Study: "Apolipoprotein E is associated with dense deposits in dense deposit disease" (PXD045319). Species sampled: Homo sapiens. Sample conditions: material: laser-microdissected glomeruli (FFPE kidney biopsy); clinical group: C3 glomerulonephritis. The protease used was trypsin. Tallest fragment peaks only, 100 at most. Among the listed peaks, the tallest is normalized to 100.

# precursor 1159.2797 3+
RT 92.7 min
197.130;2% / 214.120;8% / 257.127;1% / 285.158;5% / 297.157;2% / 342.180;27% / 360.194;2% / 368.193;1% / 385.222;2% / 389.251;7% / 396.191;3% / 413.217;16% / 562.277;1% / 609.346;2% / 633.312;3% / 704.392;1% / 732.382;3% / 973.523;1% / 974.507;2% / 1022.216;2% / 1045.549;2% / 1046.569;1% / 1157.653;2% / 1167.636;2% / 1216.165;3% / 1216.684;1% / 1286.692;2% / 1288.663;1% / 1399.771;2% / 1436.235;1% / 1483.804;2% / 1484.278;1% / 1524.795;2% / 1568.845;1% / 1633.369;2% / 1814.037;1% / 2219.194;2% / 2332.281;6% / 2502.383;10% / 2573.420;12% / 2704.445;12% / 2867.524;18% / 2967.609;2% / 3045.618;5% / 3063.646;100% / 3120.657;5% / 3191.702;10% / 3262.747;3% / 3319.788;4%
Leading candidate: [Carbamidomethyl]-VGAGAPVYMAAVLEYLTAEILELAGNAARDNKK
Confidence: probable, 85%
Molecular formula: C154H251N41O48S
Calculated mass: 3474.8181 Da
Order not shown by the fragments: E14-I20, L23-A24, G25-D30, N31-K33
Assignments:
ion	m/z
int. PV	197.13
b2	214.12
int. NAA	257.13
b3	285.16
int. AGAP	297.16
b4	342.18
int. PVY	360.19
a5	385.22
y3	389.25
b5	413.22
int. PVYMA	562.28
b7	609.35
int. PVYMAA	633.31
y9	973.52
y11	1157.65
y22++	1216.17
y12	1286.69
y13	1399.77
y27++	1483.80
y20	2219.19
y21	2332.28
y23	2502.38
y24	2573.42
y25	2704.45
y26	2867.52
y28-H2O	3045.62
y28	3063.65
y30	3191.70
y31	3262.75
y32	3319.79